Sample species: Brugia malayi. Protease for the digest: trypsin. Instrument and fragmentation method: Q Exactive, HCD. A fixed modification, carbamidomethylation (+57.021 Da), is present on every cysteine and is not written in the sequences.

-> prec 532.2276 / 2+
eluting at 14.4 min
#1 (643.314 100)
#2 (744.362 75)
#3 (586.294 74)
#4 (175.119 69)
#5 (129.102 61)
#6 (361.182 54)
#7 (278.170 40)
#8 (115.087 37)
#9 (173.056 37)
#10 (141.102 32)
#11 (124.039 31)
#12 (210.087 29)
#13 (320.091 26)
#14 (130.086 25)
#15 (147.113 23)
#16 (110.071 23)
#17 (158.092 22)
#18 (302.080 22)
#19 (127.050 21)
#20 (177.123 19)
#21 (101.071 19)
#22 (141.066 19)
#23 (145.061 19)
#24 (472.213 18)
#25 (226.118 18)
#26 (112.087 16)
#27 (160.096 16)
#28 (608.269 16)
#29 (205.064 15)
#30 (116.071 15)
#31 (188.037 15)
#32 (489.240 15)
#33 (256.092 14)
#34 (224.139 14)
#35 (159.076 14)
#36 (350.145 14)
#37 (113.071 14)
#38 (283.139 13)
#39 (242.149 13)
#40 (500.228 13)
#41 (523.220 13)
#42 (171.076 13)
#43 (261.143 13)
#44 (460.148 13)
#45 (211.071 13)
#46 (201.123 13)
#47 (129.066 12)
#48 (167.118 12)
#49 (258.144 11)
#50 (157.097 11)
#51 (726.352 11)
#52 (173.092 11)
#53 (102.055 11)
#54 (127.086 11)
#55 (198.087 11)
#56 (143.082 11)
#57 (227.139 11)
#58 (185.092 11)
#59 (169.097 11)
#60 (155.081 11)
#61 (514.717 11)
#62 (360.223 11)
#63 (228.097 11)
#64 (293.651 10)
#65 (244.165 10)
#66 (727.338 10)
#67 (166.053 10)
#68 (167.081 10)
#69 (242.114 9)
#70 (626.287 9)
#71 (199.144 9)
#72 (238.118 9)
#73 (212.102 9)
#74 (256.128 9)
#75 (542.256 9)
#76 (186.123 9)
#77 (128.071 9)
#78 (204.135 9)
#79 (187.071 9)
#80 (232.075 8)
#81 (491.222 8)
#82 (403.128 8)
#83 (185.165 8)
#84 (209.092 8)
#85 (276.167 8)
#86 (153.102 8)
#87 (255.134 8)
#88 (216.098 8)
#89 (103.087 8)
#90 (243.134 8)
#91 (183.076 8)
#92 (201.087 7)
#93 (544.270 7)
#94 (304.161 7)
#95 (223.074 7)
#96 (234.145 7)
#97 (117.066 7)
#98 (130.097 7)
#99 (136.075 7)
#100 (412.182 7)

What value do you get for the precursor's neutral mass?
By the relation M = (m/z − 1.00728) × 2, M is 1062.441 Da.

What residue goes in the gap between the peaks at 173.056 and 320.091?
The peaks are 147.035 apart, matching methionine (M) with oxidation with residue mass 147.035.

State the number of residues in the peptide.
10 residues in total.

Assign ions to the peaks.
mz,ion
175.119,y1
304.161,y2
361.182,y3
489.240,y4
586.294,y5
293.651,y5^2+
643.314,y6
744.362,y7
173.056,b2
320.091,b3
158.092,y1-NH3
472.213,y4-NH3
626.287,y6-NH3
726.352,y7-H2O
727.338,y7-NH3
256.092,b3-CH4SO
302.080,b3-H2O
403.128,b4-H2O
460.148,b5-H2O
145.061,a2
500.228,prec-CH4SO^2+
523.220,prec-H2O^2+
238.118,internal-TGP-H2O
256.128,internal-TGP
283.139,internal-GPQ
412.182,internal-PQGE
101.071,imm(Q)
102.055,imm(E)
112.087,imm(R-NH3)

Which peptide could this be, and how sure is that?
N[+0.9840]GM[+15.9949]TGPQGER, confident

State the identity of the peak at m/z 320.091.
For m/z 320.091, the assignment is b3: the first 3 residues (NGM), charge 1+.

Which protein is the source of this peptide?
BMA-DPY-10 (bma-dpy-10, A0A1I9GDD2), residues 271 to 280.